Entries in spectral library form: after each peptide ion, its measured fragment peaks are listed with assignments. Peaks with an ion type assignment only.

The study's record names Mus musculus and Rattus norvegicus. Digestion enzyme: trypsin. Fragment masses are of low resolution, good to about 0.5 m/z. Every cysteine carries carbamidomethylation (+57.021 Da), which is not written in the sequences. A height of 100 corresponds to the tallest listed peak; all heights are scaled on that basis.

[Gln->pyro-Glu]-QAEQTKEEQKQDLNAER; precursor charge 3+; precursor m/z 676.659
• 487.5   26 <y8^2>
• 489.3   33 <y4>
• 541.2   21 <b5>
• 551.5   15 <y9^2>
• 602.5   81 <y5>
• 603.5   15 <y5+i>
• 616.2   20 <y10^2 or y15^3>
• 713.9   19 <b12^2>
• 717.4   92 <y6>
• 718.5   20 <y6+i>
• 744.6   64 <y12^2>
• 795.1   65 <y13^2>
• 828.4   30 <y7-NH3>
• 845.5   100 <y7>
• 846.5   21 <y7+i>
• 927.6   38 <b16^2>
• 973.6   17 <y8>
• 1055.6   18 <b9>
• 1183.7   12 <b10>
Certainty: 99%